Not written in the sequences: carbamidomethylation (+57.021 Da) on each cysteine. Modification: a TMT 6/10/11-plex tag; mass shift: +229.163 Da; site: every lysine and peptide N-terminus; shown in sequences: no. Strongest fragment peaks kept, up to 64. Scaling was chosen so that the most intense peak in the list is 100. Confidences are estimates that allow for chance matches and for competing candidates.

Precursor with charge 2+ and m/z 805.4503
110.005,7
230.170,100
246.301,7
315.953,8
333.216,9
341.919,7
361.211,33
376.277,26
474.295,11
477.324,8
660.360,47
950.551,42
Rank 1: MLADPTGAFTK (confidence 99%)
PTMs: only the fixed ones | Elemental formula: C67[13C]8H122N14[15N]2O20S | Mass error: -5.6 ppm | Bond coverage: 5 of 10 | Protein match: Peroxiredoxin-5 (prdx5, Q502C8) | Residues the ladder does not order: A3-D4, P5-F9
Fragment annotation: cleaved tag 230.170, a1 333.216, b1 361.211, y1 376.277, b2 474.295, y2 477.324, b4 660.360, y7 950.551

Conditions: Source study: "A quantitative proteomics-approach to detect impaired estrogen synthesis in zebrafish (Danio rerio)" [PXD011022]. This sample is of Danio rerio origin. Zebrafish were exposed for 21 days to the aromatase inhibitor fadrozole at 0, 0.1, 1 and 10 µg/L in a fish short-term reproduction assay to link aromatase inhibition with reproductive effects. Liver and gonad proteomes of each sex were quantified by TMT-6plex, with the dose groups and replicates pooled into one multiplexed run per tissue. The peptides come from proteins digested with trypsin. Analysis was carried out on Q Exactive.